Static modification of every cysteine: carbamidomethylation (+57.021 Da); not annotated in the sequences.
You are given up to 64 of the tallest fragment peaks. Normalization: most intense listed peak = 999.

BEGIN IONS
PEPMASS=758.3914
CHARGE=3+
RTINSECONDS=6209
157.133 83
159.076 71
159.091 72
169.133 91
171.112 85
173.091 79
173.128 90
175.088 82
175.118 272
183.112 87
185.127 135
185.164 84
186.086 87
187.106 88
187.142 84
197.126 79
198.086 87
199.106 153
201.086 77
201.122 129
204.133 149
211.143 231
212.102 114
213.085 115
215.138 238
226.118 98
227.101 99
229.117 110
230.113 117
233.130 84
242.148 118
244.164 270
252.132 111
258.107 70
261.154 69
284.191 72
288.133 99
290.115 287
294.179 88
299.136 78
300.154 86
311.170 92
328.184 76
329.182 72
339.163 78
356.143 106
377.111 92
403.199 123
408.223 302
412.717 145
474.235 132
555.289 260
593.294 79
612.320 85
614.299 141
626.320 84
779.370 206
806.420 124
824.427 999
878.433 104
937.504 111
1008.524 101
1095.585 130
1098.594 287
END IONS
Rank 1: AAM[Oxidation]LAFSAVATQSALPTAFGFGK (0.99)
Modifications: oxidation on M3
Molecular formula: C104H161N25O30S
Error: -1.7 ppm
Matched intensity: 42%
Cleavages seen: 13 of 22
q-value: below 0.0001
Source protein: Chlorophyll a-b binding protein, chloroplastic (PANT1444_LOCUS4099, A0A7S0E8X2)
Protein's organism: Phaeocystis antarctica
Measured neutral mass: 2272.152 Da
Residues whose order the peaks leave open: A1-M3, F6-A8, A10-T11, S13-A14, P16-T17, G20-F21, G22-K23
Annotated peaks: 187.11 [y2-NH3]; 204.13 [y2]; 226.12 [b3-CH4SO]; 242.15 [int(AVA)]; 290.12 [b3]; 329.18 [int(SAVA)]; 403.20 [b4]; 408.22 [y4]; 412.72 [y8^2]; 474.24 [b5]; 555.29 [y5]; 612.32 [y12^2]; 626.32 [y6]; 779.37 [b8]; 806.42 [y8-H2O]; 824.43 [y8]; 878.43 [b9]; 937.50 [y9]; 1095.59 [y11]

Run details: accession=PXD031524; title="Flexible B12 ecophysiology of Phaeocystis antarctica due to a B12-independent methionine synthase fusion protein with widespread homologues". This one is from Phaeocystis antarctica. Enzyme: trypsin. Instrument | Q Exactive.